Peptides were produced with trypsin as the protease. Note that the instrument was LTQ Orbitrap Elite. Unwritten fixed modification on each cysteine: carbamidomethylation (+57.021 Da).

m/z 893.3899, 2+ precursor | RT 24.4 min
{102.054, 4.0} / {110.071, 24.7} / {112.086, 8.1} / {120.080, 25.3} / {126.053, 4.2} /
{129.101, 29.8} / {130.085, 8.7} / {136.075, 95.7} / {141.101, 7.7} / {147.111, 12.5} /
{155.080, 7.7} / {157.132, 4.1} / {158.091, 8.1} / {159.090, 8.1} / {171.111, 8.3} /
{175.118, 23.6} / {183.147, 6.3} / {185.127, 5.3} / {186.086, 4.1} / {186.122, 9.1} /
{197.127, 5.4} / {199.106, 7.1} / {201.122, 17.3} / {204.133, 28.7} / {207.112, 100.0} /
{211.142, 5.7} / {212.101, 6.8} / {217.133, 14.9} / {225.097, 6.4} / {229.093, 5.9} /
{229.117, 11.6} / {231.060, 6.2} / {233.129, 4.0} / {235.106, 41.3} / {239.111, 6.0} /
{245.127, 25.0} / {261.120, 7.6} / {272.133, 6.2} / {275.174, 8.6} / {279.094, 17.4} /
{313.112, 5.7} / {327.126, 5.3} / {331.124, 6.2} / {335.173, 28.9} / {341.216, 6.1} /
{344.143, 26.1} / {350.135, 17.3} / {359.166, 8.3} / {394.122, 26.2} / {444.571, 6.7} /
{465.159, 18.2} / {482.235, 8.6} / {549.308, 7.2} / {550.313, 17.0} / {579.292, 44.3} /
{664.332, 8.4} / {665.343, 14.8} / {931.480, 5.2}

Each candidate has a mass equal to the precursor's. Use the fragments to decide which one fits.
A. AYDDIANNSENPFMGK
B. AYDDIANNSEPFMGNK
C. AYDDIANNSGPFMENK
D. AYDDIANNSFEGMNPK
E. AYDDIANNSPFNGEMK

Option A.

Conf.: confident
Marked peaks: [(102.054, "E immonium"), (120.080, "F immonium"), (129.101, "y1-H2O"), (130.085, "y1-NH3"), (136.075, "Y immonium"), (147.111, "y1"), (157.132, "int(IA-CO)"), (158.091, "int(AN-CO)"), (185.127, "int(IA)"), (186.086, "int(AN)"), (186.122, "y2-H2O"), (201.122, "int(DI-CO)"), (204.133, "y2"), (207.112, "a2"), (212.101, "int(NP)"), (217.133, "int(PF-CO)"), (229.093, "int(NN)"), (229.117, "int(DI)"), (231.060, "int(DD)"), (235.106, "b2"), (245.127, "int(PF)"), (279.094, "int(YD)"), (313.112, "int(NSE-H2O)"), (331.124, "int(NSE)"), (335.173, "y3"), (344.143, "int(DDI)"), (350.135, "b3"), (359.166, "int(NPF)"), (394.122, "int(YDD)"), (465.159, "b4"), (482.235, "y4"), (579.292, "y5")]